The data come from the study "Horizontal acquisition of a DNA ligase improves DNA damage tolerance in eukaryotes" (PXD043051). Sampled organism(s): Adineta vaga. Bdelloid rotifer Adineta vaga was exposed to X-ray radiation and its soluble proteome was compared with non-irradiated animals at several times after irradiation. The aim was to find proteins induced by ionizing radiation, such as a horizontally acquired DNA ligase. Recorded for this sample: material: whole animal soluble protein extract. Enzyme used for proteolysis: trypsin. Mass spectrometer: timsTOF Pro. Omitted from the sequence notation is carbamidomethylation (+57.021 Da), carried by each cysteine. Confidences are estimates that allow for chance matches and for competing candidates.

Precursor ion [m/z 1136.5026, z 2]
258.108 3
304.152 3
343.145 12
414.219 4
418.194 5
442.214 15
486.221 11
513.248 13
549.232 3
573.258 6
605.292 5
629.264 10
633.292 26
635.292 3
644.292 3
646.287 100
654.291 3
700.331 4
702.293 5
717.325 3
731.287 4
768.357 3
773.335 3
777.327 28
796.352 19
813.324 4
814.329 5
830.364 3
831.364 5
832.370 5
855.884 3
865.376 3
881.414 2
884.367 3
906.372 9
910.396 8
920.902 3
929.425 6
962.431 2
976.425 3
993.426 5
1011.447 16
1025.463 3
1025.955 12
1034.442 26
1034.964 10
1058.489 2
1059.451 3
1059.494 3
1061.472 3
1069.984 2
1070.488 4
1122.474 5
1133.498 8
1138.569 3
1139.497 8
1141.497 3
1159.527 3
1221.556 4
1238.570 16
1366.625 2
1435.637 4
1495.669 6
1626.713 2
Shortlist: {"DIEQFYNTQVQEMPMNVAD": "confident, 99%"}
Modified residues: none; Theoretical neutral mass: 2270.9824 Da; Share of listed intensity explained: 68%; Bonds covered: 13 of 18; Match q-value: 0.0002; Specificity: one end was not made by the enzyme; Order not fixed by the main ion series: D1-Q4, V17-D19
Marked peaks:
258.108: internal-EQ
304.152: y_3
343.145: internal-PMN
418.194: y_4
442.214: internal-PMNV
486.221: b_4
513.248: internal-PMNVA
549.232: y_5
605.292: a_5
629.264: y_6-NH3
633.292: b_5
646.287: y_6
768.357: a_6
777.327: y_7
796.352: b_6
906.372: y_8
910.396: b_7
993.426: b_8-H2O
1011.447: b_8
1122.474: b_9-NH3
1133.498: y_10
1139.497: b_9
1221.556: b_10-NH3
1238.570: b_10
1366.625: b_11
1495.669: b_12
1626.713: b_13